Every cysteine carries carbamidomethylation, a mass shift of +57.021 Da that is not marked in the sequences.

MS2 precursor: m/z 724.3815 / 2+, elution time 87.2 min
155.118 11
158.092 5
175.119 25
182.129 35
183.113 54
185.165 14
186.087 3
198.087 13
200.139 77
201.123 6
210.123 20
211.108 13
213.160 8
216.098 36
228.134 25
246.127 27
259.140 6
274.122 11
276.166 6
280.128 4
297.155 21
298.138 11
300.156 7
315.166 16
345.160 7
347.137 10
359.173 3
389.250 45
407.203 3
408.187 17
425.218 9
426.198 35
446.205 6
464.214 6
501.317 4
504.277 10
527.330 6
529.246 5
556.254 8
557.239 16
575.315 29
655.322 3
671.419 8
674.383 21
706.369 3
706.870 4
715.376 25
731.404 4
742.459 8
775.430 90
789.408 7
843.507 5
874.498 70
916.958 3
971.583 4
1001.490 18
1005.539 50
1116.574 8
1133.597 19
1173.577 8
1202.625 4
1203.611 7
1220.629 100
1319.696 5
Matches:
#1 QVSQMVTVADLTR 99%
Modified residues: none
Formula: C60H106N18O21S
Calculated monoisotopic mass: 1446.7501 Da
Error: -1.1 ppm
Intensity explained: 79%
Bond coverage: 12 of 12
Species: Ruegeria pomeroyi
Observed mass: 1446.748 Da
Residues the ladder does not order: none
Ion assignments:
155.118 11 unassigned
158.092 5 y1-NH3
175.119 25 y1
182.129 35 unassigned
183.113 54 VT-H2O internal
185.165 14 unassigned
186.087 3 unassigned
198.087 13 SQ-H2O internal
200.139 77 a2
201.123 6 VT internal
210.123 20 b2-H2O
211.108 13 b2-NH3
213.160 8 unassigned
216.098 36 SQ internal
228.134 25 b2
246.127 27 unassigned
259.140 6 y2-NH3
274.122 11 unassigned
276.166 6 y2
280.128 4 unassigned
297.155 21 b3-H2O
298.138 11 b3-NH3
300.156 7 ADL internal
315.166 16 b3
345.160 7 unassigned
347.137 10 SQM internal
359.173 3 QMV internal
389.250 45 y3
407.203 3 unassigned
408.187 17 unassigned
425.218 9 b4-H2O
426.198 35 b4-NH3
446.205 6 unassigned
464.214 6 unassigned
501.317 4 unassigned
504.277 10 y4
527.330 6 unassigned
529.246 5 unassigned
556.254 8 b5-H2O
557.239 16 b5-NH3
575.315 29 y5
655.322 3 b6-H2O
671.419 8 unassigned
674.383 21 y6
706.369 3 unassigned
706.870 4 unassigned
715.376 25 parent-H2O^2+
731.404 4 unassigned
742.459 8 unassigned
775.430 90 y7
789.408 7 unassigned
843.507 5 unassigned
874.498 70 y8
916.958 3 unassigned
971.583 4 unassigned
1001.490 18 unassigned
1005.539 50 y9
1116.574 8 y10-NH3
1133.597 19 y10
1173.577 8 unassigned
1202.625 4 y11-H2O
1203.611 7 y11-NH3
1220.629 100 y11
1319.696 5 y12
Probable second peptide in the scan: CIATPDMMPVVGR [z=2] - b2 (274.122), b3 (345.160), b4 (446.205), y5 (527.330), y7 (789.408), y9 (1001.490), y11 (1173.577)

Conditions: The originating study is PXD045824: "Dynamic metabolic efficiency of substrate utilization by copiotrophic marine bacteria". Species listed for the study: Alteromonas macleodii and Ruegeria pomeroyi DSS-3. Sample details: strain: DSS-3; material: cells; medium: glucose + acetate. Digestion of the proteins employed trypsin. MS/MS acquired on Orbitrap Fusion.